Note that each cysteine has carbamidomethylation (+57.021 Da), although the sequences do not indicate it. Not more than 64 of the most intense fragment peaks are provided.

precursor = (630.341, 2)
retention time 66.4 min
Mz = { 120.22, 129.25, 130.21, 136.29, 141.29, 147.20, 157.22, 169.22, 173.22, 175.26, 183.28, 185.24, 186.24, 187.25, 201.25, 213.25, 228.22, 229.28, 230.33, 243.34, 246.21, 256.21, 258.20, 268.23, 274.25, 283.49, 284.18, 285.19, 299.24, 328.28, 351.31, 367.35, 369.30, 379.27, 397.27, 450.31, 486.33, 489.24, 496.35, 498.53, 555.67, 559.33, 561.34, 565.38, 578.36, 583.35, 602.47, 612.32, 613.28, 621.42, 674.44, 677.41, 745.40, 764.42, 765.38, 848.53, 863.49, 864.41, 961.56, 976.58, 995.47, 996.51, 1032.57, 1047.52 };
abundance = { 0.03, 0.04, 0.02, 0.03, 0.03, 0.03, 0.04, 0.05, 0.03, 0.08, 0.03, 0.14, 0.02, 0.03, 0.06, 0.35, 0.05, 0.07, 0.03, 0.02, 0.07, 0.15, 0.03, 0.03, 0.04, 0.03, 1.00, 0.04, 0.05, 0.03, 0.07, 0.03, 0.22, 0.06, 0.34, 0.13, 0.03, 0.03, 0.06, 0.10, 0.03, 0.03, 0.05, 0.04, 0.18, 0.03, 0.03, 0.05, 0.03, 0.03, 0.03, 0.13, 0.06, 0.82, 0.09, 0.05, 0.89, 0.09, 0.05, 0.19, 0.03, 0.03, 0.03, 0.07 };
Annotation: immonium F (120.22) | y1-H2O (157.22) | y1 (175.26) | a2 (185.24) | b2 (213.25) | y2-H2O (228.22) | y2 (246.21) | a3 (256.21) | b3 (284.18) | a4 (369.30) | b4-H2O (379.27) | b4 (397.27) | y4 (450.31) | b5 (496.35) | y5-NH3 (561.34) | b6-H2O (565.38) | y5 (578.36) | b6 (583.35) | parent-H2O++ (621.42) | y6 (677.41) | y7 (764.42) | y7 M+1 (765.38) | y8 (863.49) | y8 M+1 (864.41) | y9 (976.58)
Putative peptide: [+26.0157]-EGAIVSVQGFAR (high)
Modifications: an acetaldehyde adduct on the N-terminus
Monoisotopic mass: 1258.6670 Da
Intensity explained: 78%
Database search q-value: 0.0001

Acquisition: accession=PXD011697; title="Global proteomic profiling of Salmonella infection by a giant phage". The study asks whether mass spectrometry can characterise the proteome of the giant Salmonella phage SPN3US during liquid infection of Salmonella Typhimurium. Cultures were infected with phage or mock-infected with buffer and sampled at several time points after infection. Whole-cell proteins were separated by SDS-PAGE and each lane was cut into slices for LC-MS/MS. Sample conditions: organism: Salmonella enterica serovar Typhimurium; material: cells; medium: M9CA medium with glucose. Proteins were digested with trypsin. Spectrometer: Orbitrap Fusion Lumos. Fragment tolerance: 0.5 m/z.